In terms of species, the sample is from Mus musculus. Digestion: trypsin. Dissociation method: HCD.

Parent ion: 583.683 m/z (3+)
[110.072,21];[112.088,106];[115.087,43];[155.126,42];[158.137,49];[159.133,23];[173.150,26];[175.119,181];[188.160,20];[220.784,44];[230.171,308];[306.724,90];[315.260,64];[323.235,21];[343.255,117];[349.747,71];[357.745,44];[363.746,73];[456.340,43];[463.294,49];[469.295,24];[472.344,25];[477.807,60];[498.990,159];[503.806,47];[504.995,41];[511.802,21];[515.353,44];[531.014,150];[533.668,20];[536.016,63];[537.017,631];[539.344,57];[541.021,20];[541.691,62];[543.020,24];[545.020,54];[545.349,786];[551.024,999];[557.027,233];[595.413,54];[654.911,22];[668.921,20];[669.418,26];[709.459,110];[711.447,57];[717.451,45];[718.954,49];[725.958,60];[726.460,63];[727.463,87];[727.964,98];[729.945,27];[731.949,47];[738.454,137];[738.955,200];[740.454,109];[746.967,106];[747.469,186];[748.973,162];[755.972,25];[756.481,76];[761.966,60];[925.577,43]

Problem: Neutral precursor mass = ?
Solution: 1748.027 Da. Working: subtract the proton mass 1.00728 from the m/z, then multiply by 3.

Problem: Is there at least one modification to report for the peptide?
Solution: Yes. Modification list: a TMT 6/10/11-plex tag on the N-terminus, phosphorylation on S7 and a TMT 6/10/11-plex tag on K9.

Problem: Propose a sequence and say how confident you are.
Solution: (tmt)-LIRNPNS(ph)LK(tmt)R
How sure: 0.99

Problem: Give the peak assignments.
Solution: 175.119 (y1), 323.235 (y3++), 343.255 (b1), 456.340 (b2), 306.724 (b3++), 363.746 (b4++), 469.295 (b6++), 515.353 (y2-NH3), 357.745 (y4-H3PO4++), 925.577 (y6-H3PO4), 463.294 (y6-H3PO4++), 654.911 (y9-H3PO4++), 595.413 (b3-NH3), 709.459 (b4-NH3), 503.806 (b7-H3PO4++), 315.260 (a1), 551.024 (precursor-H3PO4+++), 112.088 (immonium R-NH3), 230.171 (cleaved tag)

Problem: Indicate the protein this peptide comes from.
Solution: Ephrin type-A receptor 4 (Epha4, Q03137), residues 881 to 890 (shared; other genes: 1).

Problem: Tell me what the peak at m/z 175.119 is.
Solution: Identity of m/z 175.119: y1 - the last residue (R), charge 1+.

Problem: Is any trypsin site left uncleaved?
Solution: Yes; the enzyme missed 2, after R3 and K9.

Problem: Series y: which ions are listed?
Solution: y1 and y3.